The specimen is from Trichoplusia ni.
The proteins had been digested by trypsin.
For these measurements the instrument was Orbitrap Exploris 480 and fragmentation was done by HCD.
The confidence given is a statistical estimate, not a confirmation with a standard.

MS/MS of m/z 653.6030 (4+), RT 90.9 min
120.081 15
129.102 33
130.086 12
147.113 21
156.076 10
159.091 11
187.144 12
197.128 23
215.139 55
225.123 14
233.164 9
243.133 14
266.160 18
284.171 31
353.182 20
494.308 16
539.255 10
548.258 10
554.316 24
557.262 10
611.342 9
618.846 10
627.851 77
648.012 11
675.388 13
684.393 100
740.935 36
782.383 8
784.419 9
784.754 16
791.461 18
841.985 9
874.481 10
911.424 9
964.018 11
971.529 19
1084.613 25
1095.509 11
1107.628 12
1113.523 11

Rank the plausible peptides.
ELQWKDETTILFSQERIPIHK
Posterior probability: 99%
Other candidates: -

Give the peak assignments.
147.113 (y1), 284.171 (y2), 494.308 (y4), 1107.628 (y9), 554.316 (y9++), 627.851 (y10++), 684.393 (y11++), 740.935 (y12++), 791.461 (y13++), 841.985 (y14++), 964.018 (y16++), 243.133 (b2), 129.102 (y1-H2O), 130.086 (y1-NH3), 266.160 (y2-H2O), 618.846 (y10-H2O++), 675.388 (y11-H2O++), 225.123 (b2-H2O), 353.182 (b3-H2O), 782.383 (b6-H2O), 911.424 (b7-H2O), 1113.523 (b9-H2O), 215.139 (a2), 120.081 (immonium F), 159.091 (immonium W)

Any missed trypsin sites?
2, namely after K5 and R16.

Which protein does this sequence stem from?
Uncharacterized protein LOC113504913 (LOC113504913, A0A7E5WSE6), residues 269 to 289.

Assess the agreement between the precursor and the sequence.
A theoretical m/z of 653.6024 puts the error at +0.9 ppm.

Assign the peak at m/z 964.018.
The ion y16++ gives the peak at m/z 964.018; it corresponds to the last 16 residues (DETTILFSQERIPIHK), charge 2+.